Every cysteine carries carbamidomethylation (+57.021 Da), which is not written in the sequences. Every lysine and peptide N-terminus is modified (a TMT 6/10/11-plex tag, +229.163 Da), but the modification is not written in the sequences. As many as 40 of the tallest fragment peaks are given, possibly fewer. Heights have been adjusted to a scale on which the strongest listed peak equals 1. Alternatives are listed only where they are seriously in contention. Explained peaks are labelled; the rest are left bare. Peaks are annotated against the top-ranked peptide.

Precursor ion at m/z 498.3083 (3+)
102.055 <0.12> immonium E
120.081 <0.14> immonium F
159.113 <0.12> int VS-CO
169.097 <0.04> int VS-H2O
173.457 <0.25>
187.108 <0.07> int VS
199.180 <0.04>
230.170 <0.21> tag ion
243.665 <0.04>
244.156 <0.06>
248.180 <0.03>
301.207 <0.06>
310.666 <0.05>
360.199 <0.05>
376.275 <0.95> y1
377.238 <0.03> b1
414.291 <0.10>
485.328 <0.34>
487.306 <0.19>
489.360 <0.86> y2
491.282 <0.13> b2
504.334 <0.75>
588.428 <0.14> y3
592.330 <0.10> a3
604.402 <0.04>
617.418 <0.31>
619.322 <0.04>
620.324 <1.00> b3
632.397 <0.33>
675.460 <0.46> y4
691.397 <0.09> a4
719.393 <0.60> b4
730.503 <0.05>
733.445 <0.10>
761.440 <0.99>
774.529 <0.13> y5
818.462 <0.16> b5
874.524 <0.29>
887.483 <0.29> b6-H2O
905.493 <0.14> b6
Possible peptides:
1. FNEVVSVLK - secure, 99%
Modified residues: only the fixed ones | Molecular formula: C64[13C]8H119N13[15N]2O18 | Monoisotopic mass: 1491.9067 Da | Precursor mass error: -2.4 ppm | Bonds covered: 8 of 8 | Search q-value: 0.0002
Probable co-eluting peptide: AIAFEIIQK [z=3] - 414.291: b2 | 485.328: b3 | 504.334: y2 | 617.418: y3 | 632.397: b4 | 730.503: y4 | 761.440: b5 | 874.524: b6

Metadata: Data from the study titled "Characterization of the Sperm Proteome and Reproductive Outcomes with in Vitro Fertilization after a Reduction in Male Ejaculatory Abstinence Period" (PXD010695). This one is from Homo sapiens. Sample conditions: material: sperm from semen; clinical group: normal. Protease for the digest: trypsin. Instrument: Orbitrap Fusion, HCD.